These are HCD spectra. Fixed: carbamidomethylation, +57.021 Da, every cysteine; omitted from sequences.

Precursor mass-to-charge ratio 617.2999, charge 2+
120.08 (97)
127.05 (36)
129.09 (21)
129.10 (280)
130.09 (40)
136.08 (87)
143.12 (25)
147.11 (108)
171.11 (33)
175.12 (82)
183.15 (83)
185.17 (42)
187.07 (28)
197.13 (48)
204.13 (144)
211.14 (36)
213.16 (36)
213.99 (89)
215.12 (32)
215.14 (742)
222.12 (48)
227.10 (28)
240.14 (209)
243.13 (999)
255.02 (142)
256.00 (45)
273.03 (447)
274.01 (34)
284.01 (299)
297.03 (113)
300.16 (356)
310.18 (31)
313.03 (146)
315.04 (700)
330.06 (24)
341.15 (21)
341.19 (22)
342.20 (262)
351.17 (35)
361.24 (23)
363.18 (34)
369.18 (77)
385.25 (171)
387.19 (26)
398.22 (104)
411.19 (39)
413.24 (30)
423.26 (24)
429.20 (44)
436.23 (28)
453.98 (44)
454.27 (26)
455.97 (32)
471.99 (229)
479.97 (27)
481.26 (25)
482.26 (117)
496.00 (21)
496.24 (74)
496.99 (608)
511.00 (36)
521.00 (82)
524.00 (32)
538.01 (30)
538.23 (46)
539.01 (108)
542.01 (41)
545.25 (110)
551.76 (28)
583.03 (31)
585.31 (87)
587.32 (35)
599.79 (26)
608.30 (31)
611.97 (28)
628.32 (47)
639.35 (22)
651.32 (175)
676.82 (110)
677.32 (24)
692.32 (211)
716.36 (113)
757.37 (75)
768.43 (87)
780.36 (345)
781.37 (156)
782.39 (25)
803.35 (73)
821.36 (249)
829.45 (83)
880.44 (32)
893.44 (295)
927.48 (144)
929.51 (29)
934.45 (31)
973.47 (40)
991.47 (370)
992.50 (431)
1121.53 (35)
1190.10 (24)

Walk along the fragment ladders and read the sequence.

Precursor neutral mass is 1232.585 Da (m/z 617.2999, charge state 2+).

The y ions, taken from the C-terminus, build up from water plus a proton (19.018):
y1 147.11: +128.09 = K
y2 204.13: +57.02 = G
y3 341.19: +137.06 = H
y4 398.22: +57.03 = G
y5 545.25: +147.03 = M(+15.99)
y6 692.32: +147.07 = F
y7 821.36: +129.04 = E
y8 934.45: +113.09 = L/I
y9 991.47: +57.02 = G
Subtracting the last y ion from MH+: 242.12 = perhaps E + L/I, or K + N (order unknown)

Reading the b ions from the N-terminus, with a proton (1.007) as the start:
b2 243.13: +242.12 = perhaps E + L/I, or K + N (order unknown)
b3 300.16: +57.03 = G
b4 413.24: +113.08 = L/I

That gives [242.12]GLEFM(ox)GHGK; these steps do not settle the rest. Any L could be I.

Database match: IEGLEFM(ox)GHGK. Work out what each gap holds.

242.12: IE, 242.127 by calculation
The peptide's calculated mass is 1232.586 Da.

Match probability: 0.99
Fragment annotation: 120.08 = immonium F, 129.10 = y1-H2O, 130.09 = y1-NH3, 147.11 = y1, 204.13 = y2, 215.14 = a2, 243.13 = b2, 300.16 = b3, 341.19 = y3, 385.25 = a4, 398.22 = y4, 411.19 = y7++, 413.24 = b4, 429.20 = EGLE internal, 481.26 = y5-CH4SO, 496.24 = y9++, 545.25 = y5, 551.76 = y10-H2O++, 585.31 = prec-CH4SO++, 608.30 = prec-H2O++, 628.32 = y6-CH4SO, 692.32 = y6, 803.35 = y7-H2O, 821.36 = y7, 934.45 = y8, 973.47 = y9-H2O, 991.47 = y9